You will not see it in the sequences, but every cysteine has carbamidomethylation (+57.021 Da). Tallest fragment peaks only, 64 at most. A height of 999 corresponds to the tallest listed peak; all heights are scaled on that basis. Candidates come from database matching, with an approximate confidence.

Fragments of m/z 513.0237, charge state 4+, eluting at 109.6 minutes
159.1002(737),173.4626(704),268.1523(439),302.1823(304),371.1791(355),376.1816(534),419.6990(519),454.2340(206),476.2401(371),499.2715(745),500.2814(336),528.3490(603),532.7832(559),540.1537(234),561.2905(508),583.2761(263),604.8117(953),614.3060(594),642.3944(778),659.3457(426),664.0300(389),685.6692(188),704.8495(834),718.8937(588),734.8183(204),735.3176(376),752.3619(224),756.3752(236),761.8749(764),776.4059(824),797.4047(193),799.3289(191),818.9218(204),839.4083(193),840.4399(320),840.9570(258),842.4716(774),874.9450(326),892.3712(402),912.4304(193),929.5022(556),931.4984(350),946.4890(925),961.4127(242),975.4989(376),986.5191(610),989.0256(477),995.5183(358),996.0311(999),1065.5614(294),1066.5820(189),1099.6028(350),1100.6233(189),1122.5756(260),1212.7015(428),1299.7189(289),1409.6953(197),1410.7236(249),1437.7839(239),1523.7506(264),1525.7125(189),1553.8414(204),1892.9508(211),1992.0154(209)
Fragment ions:
z1+	159.10
z3+	371.18
z4+	499.27
z5+	614.31
z6++	376.18
z7++	419.70
z8++	476.24
z9++	532.78
z10++	561.29
z11++	604.81
z13++	704.85
z14++	761.87
z16++	874.95
z17++	931.50
z18+++	659.35
c3+	302.18
c5+	528.35
c6+	642.39
c8+	842.47
c9+	929.50
c10+	986.52
c11+	1099.60
c12+	1212.70
c13+	1299.72
c14++	718.89
c15++	776.41
c18++	946.49
z4+H+	500.28
z6+H+	752.36
z9+H+	1065.56
z13+H+	1409.70
z14+H+	1523.75
Possible identities:
#1 GNLLINAESGLLSHDKDPR, 99%
Modified residues: none
Elemental formula: C87H145N27O30
Monoisotopic mass: 2048.0651 Da
Explained intensity: 64%
Cleavages seen: 15 of 18
Species: Mus musculus
Measured neutral mass: 2048.066 Da
Stretches of unproven order: A7-E8, D17-P18

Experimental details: Organism of origin: Mus musculus. Synaptosomes/microsomes isolated by sucrose-gradient centrifugation, cross-linked with 1 mM DSSO, reduced, alkylated, Lys-C/trypsin digested, SCX fractionated; C18 reversed-phase LC on Orbitrap with CID-MS2-MS3-ETD-MS2 acquisition. Digestion of the proteins employed trypsin. Precursors were fragmented using ETD; instrument: LTQ Orbitrap Elite.